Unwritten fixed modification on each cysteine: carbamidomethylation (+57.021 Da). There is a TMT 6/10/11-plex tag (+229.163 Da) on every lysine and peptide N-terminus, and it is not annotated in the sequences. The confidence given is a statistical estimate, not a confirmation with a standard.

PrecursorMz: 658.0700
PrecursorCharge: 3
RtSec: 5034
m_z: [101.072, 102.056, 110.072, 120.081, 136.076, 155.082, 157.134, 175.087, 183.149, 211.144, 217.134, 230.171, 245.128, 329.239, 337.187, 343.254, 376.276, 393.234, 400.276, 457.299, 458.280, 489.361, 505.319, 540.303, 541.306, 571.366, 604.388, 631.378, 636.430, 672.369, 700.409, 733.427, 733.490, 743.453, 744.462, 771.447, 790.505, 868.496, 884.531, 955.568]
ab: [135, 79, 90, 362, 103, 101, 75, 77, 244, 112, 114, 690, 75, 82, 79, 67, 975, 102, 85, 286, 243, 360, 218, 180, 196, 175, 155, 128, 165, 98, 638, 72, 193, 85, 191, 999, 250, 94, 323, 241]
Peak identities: 376.276 -> y(1) +K, 489.361 -> y(2) +I, 636.430 -> y(3) +F, 790.505 -> y(5) +GP, 329.239 -> b(1) +V, 458.280 -> b(2) +E, 571.366 -> b(3) +I, 700.409 -> b(4) +E, 771.447 -> b(5) +A, 884.531 -> b(6) +I, 955.568 -> b(7) +A, 743.453 -> a(5), 155.082 -> GP internal, 217.134 -> PF-CO internal, 245.128 -> PF internal, 101.072 -> imm(Q), 102.056 -> imm(E), 120.081 -> imm(F), 230.171 -> cleaved tag
Leading candidate: VEIEAIAVQGPFIK, 99%
Modified residues: only the fixed ones | Molecular formula: C87[13C]8H156N18[15N]2O24 | Precursor mass error: +3.6 ppm | Share of listed intensity explained: 68% | Protein's organism: Mus musculus | Stretches of unproven order: V8-Q9, G10-P11

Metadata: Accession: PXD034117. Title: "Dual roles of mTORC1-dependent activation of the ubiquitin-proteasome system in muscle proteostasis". The sample under study is from Mus musculus. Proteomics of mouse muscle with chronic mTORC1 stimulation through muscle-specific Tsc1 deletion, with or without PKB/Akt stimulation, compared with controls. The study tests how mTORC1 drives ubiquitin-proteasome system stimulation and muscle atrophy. Sample conditions: material: skeletal muscle. Proteolysis: trypsin. Note that the instrument was Q Exactive HF.